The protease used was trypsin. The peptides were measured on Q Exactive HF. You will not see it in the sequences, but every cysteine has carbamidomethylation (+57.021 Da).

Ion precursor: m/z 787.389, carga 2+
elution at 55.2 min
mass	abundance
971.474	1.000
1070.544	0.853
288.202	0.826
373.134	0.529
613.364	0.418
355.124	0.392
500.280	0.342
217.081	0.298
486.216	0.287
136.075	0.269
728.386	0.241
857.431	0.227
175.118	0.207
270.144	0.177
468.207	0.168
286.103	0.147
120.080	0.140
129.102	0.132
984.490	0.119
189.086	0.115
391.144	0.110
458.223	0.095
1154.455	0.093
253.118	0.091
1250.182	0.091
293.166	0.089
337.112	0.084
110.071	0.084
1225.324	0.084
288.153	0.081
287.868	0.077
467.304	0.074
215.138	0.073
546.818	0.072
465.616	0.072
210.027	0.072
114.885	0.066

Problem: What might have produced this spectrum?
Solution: DTSSIVNEDLPDIR, 99%

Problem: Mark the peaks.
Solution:
| m/z | ion |
|---|---|
| 175.118 | y1 |
| 288.202 | y2 |
| 500.280 | y4 |
| 613.364 | y5 |
| 728.386 | y6 |
| 857.431 | y7 |
| 971.474 | y8 |
| 1070.544 | y9 |
| 217.081 | b2 |
| 391.144 | b4 |
| 286.103 | b3-H2O |
| 373.134 | b4-H2O |
| 486.216 | b5-H2O |
| 189.086 | a2 |
| 270.144 | internal SSI-H2O |
| 288.153 | internal SSI |

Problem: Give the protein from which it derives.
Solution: Adhesive plaque matrix protein 2-like (LOC116300819, A0A6P8IG08, Actinia tenebrosa), residues 76 to 89.

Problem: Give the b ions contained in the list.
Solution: b2 and b4.